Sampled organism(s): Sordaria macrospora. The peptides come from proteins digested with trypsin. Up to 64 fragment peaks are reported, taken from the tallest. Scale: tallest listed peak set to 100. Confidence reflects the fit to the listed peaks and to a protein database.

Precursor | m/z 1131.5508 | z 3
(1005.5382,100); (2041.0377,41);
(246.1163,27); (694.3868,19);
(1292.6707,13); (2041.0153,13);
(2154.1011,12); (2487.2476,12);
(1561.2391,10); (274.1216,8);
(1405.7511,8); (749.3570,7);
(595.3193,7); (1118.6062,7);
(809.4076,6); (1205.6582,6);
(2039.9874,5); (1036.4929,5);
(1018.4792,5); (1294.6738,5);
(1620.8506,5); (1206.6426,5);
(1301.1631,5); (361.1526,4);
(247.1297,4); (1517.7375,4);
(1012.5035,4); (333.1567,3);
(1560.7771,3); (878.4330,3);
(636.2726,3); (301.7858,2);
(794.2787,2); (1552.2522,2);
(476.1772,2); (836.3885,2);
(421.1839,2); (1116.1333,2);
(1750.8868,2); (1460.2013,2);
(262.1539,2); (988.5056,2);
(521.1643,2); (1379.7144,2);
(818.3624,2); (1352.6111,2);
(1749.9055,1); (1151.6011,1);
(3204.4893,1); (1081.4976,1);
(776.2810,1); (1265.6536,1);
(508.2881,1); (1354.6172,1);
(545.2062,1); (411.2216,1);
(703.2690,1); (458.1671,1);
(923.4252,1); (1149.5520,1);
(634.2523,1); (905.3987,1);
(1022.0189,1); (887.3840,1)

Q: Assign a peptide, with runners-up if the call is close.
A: C[+57.0215]ISDC[+57.0215]SAINAFLPGHESQLSSIPVDVSFVSR
P(correct): 0.99

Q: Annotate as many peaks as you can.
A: 262.1539 y2, 274.1216 b2, 333.1567 a3, 361.1526 b3, 411.2216 int PVDV, 421.1839 int PGHE, 458.1671 b4-H2O, 476.1772 b4, 508.2881 y4, 595.3193 y5, 636.2726 int PGHESQ, 694.3868 y6, 776.2810 b7-H2O, 794.2787 b7, 809.4076 y7, 988.5056 y9-NH3, 1005.5382 y9, 1012.5035 y19-NH3^2, 1118.6062 y10, 1205.6582 y11, 1292.6707 y12, 1352.6111 b12, 1405.7511 y13, 1620.8506 y15, 1749.9055 y16, 2041.0377 y19, 2154.1011 y20